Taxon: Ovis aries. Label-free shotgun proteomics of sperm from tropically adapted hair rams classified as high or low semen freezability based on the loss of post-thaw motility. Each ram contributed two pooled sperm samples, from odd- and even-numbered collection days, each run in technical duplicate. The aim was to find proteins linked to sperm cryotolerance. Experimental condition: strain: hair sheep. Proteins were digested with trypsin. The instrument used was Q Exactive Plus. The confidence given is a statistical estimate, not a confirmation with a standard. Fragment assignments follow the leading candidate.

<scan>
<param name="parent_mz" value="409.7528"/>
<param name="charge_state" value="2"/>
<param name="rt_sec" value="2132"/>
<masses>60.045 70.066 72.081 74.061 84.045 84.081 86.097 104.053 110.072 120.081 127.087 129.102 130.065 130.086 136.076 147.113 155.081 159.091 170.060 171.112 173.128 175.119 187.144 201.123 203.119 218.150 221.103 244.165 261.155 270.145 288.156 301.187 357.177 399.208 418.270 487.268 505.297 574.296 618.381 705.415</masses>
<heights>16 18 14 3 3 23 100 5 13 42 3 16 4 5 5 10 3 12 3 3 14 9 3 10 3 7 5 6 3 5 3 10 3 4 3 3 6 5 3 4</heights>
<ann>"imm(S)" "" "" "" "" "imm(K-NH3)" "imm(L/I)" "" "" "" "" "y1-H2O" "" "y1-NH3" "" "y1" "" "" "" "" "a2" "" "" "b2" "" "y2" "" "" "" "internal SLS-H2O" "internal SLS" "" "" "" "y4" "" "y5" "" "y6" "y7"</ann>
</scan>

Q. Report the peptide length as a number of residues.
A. Residue count: 8.

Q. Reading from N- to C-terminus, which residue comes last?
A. The residue is lysine (K).

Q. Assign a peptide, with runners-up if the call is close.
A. LSLSSIAK, near certain, 99%

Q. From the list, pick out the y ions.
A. y1, y2, y4, y5, y6 and y7.

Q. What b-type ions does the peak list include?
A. b2.

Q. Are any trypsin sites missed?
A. No site was missed.

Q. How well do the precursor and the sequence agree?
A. By calculation the m/z is 409.7527, which means an error of +0.2 ppm.